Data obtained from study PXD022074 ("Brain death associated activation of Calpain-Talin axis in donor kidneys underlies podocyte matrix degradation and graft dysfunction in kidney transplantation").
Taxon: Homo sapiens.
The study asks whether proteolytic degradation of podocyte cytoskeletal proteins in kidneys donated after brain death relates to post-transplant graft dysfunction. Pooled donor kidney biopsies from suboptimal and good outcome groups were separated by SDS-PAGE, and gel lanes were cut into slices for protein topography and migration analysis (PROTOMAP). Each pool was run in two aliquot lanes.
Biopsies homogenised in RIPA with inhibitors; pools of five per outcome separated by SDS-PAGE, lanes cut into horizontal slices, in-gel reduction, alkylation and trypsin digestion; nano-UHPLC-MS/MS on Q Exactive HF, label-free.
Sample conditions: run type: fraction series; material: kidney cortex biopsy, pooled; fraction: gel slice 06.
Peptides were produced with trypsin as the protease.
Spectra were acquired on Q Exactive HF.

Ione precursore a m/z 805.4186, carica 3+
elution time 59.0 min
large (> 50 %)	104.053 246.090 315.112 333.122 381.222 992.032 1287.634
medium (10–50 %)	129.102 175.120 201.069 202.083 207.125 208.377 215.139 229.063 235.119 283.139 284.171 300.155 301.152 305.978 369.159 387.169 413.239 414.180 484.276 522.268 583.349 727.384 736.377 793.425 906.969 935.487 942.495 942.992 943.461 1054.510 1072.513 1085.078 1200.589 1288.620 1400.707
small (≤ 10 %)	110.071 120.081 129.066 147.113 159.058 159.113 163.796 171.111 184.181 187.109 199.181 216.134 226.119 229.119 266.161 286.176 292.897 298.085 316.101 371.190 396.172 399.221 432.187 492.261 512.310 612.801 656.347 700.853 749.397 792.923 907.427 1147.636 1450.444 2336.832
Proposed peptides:
#1 MNSVVALDLAISKETDAFQPHK (confidence 99%)
Modified residues: none; Formula: C106H172N28O34S; Calculated monoisotopic mass: 2413.2311 Da; Precursor error: +1.2 ppm; Species: Homo sapiens; Stretches of unproven order: M1-N2, L7-D8, T15-D16, F18-Q19
Ion assignments: 147.113 -> y(1) +K, 284.171 -> y(2) +H, 381.222 -> y(3) +P, 656.347 -> y(5) +FQ, 727.384 -> y(6) +A, 943.461 -> y(8) +TD, 1072.513 -> y(9) +E, 1200.589 -> y(10) +K, 1287.634 -> y(11) +S, 1400.707 -> y(12) +I, 700.853 -> y(12)²⁺, 736.377 -> y(13)²⁺ +A, 792.923 -> y(14)²⁺ +L, 906.969 -> y(16)²⁺ +LD, 942.495 -> y(17)²⁺ +A, 992.032 -> y(18)²⁺ +V, 1085.078 -> y(20)²⁺ +SV, 246.090 -> b(2) +MN, 333.122 -> b(3) +S, 432.187 -> b(4) +V, 129.102 -> y(1)-H2O, 266.161 -> y(2)-H2O, 492.261 -> y(4)-NH3, 1054.510 -> y(9)-H2O, 229.063 -> b(2)-NH3, 315.112 -> b(3)-H2O, 316.101 -> b(3)-NH3, 414.180 -> b(4)-H2O, 159.113 -> internal SV-CO, 171.111 -> internal VA, 187.109 -> internal SV, 202.083 -> internal NS, 207.125 -> internal PH-CO, 216.134 -> internal SK, 226.119 -> internal QP, 229.119 -> internal LD, 235.119 -> internal PH, 283.139 -> internal NSV-H2O, 286.176 -> internal SVV, 300.155 -> internal ALD, 301.152 -> internal NSV, 399.221 -> internal VALD, 413.239 -> internal ALDL, 104.053 -> immonium M, 110.071 -> immonium H, 120.081 -> immonium F, 793.425 -> y(14)²⁺ isotope, 942.992 -> y(17)²⁺ isotope
Likely co-fragmented peptide: C[Carbamidomethyl]PNADLKPQEILVSVNIPYSR (3+, m/z 805.09): 175.120 -> y(1), 522.268 -> y(4), 749.397 -> y(6), 935.487 -> y(8), 1147.636 -> y(10)